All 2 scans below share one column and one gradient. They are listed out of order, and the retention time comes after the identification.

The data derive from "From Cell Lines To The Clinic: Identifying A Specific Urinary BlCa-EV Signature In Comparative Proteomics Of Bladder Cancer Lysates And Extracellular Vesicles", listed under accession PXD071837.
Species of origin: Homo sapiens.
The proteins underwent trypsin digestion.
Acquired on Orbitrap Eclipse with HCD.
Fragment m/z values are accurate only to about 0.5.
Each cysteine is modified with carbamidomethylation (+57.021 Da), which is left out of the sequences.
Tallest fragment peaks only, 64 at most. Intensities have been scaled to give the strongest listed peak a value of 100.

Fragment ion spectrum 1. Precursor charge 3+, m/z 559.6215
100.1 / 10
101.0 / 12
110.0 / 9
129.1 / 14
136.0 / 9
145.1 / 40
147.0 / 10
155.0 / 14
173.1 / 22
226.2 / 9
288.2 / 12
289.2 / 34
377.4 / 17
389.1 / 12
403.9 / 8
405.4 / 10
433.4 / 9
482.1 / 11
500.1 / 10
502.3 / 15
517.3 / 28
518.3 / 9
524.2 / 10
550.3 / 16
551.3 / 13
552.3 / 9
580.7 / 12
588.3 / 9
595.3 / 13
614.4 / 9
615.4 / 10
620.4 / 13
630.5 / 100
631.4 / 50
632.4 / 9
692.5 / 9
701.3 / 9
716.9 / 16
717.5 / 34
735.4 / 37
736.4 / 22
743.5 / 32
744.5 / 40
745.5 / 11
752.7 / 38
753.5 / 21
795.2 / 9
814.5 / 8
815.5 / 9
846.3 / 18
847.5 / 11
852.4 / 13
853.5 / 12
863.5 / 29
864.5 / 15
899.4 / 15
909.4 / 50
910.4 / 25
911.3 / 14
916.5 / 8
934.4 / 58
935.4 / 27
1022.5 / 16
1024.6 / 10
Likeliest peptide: KPYQLIAQDNETEK
Confidence: very strong, 99%
Peak annotations:
147.0	y1
377.4	y3
620.4	y5
735.4	y6
863.5	y7
934.4	y8
580.7	y10++
226.2	b2
517.3	b4
630.5	b5
743.5	b6
814.5	b7
701.3	b12++
916.5	y8-H2O
717.5	y12-H2O++
692.5	b12-H2O++
136.0	imm. Y
518.3	b4 isotope
631.4	b5 isotope
736.4	y6 isotope
864.5	y7 isotope
935.4	y8 isotope
Elution time: 26.6 minutes

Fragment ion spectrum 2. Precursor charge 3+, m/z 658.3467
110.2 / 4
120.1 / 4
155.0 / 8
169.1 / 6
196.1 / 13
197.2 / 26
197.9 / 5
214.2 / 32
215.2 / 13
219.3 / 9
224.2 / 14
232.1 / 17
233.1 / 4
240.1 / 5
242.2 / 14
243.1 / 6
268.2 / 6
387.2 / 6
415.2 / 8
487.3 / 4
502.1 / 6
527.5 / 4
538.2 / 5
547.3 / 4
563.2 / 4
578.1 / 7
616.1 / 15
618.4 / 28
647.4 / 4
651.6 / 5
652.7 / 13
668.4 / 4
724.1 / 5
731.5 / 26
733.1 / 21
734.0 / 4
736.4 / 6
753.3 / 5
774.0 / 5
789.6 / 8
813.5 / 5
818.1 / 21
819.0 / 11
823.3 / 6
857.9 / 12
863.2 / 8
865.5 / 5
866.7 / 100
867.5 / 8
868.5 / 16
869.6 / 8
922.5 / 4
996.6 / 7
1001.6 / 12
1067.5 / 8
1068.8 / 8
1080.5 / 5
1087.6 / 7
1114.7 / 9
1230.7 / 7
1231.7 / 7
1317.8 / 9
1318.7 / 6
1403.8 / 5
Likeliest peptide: QLPGLFSYAQHIASIDGR
Confidence: very strong, 99%
Peak annotations:
232.1	y2
547.3	y5
618.4	y6
731.5	y7
868.5	y8
996.6	y9
1067.5	y10
1230.7	y11
616.1	y11++
1317.8	y12
733.1	y13++
789.6	y14++
818.1	y15++
866.7	y16++
242.2	b2
224.2	b2-H2O
1087.6	b10-H2O
214.2	a2 or y2-H2O
652.7	parent-H2O+++
110.2	imm. H
120.1	imm. F
869.6	y8 isotope
1318.7	y12 isotope
Elution time: 109.7 minutes